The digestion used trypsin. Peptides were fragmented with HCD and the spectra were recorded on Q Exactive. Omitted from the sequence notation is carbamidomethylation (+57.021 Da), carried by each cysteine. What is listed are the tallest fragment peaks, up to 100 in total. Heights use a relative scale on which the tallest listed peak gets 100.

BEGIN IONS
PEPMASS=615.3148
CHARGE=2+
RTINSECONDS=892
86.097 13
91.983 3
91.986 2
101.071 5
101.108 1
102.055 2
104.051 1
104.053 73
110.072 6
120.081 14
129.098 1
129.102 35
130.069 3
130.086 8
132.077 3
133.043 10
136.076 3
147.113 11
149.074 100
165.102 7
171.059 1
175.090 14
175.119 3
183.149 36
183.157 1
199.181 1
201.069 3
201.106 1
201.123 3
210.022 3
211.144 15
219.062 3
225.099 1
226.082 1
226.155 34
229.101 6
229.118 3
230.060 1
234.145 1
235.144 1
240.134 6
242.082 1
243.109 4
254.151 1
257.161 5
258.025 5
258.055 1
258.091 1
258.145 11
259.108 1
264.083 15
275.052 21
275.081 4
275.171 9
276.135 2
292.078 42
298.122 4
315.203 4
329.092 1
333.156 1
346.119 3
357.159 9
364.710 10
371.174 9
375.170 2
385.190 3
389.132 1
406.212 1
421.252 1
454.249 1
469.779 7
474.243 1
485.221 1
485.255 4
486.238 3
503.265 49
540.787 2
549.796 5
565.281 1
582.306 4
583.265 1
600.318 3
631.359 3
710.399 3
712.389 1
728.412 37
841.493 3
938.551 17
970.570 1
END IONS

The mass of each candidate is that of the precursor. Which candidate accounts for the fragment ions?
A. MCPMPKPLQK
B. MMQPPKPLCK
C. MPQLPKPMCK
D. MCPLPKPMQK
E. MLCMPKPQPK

Option D.

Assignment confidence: 0.99
Matched peaks: 147.11 [y1] | 275.17 [y2] | 406.21 [y3] | 503.27 [y4] | 631.36 [y5] | 728.41 [y6] | 364.71 [y6^2] | 841.49 [y7] | 421.25 [y7^2] | 938.55 [y8] | 469.78 [y8^2] | 549.80 [y9^2] | 292.08 [b2] | 389.13 [b3] | 129.10 [y1-H2O] | 130.09 [y1-NH3] | 257.16 [y2-H2O] | 258.15 [y2-NH3] | 485.26 [y4-H2O] | 486.24 [y4-NH3] | 264.08 [a2] | 183.15 [internal PL-CO] | 201.11 [internal PM-CO] | 211.14 [internal PL] | 226.16 [internal PK] | 229.10 [internal PM] | 258.09 [internal CP] | 357.16 [internal PMQ] | 371.17 [internal CPL] | 454.25 [internal PKPM] | 582.31 [internal PKPMQ] | 86.10 [immonium L/I] | 101.07 [immonium Q] | 101.11 [immonium K] | 104.05 [immonium M] | 133.04 [immonium C(cam)]